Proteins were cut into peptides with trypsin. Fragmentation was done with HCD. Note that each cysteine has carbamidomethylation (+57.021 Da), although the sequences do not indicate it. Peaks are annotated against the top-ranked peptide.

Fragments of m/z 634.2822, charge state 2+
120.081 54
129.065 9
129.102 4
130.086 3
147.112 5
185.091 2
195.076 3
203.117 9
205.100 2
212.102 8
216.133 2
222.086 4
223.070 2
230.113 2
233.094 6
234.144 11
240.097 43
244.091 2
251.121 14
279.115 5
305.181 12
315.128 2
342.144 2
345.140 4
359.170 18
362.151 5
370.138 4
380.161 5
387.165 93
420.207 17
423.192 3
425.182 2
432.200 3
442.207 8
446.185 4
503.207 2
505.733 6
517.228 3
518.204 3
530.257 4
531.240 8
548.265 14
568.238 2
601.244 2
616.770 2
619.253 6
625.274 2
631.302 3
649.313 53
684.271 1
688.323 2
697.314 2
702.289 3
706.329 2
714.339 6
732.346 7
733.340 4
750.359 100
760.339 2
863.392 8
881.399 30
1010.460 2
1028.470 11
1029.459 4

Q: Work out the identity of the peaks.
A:
ion	m/z
imm. F	120.081
y1-18	129.102
y1-17	130.086
y1	147.112
internal MT-28	205.100
a2	212.102
y2-18	216.133
b2-18	222.086
b2-17	223.070
internal TQ	230.113
internal MT	233.094
y2	234.144
b2	240.097
internal QD	244.091
internal FM-28	251.121
internal FM	279.115
y3	305.181
internal QDA	315.128
internal TQD	345.140
a3	359.170
internal FMT-18	362.151
b3-17	370.138
internal FMT	380.161
b3	387.165
y4	420.207
y8-18^2+	432.200
internal TTQD	446.185
y9-18^2+	505.733
b4	518.204
y5-18	530.257
y5-17	531.240
y5	548.265
b5-18	601.244
b5	619.253
p-18^2+	625.274
y6-18	631.302
y6	649.313
b6-18	702.289
y7-18	732.346
y7-17	733.340
y7	750.359
y8-18	863.392
y8	881.399
y9-18	1010.460
y9	1028.470

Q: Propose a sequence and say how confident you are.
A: (-17.03)-QQFMTTQDASK, high, 99%

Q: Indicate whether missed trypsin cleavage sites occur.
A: No.

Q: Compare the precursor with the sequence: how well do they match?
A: The mass error is -4.1 ppm, as the calculated m/z is 634.2848.

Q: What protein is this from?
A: Secretagogin (SCGN, O76038), residues 64 to 74.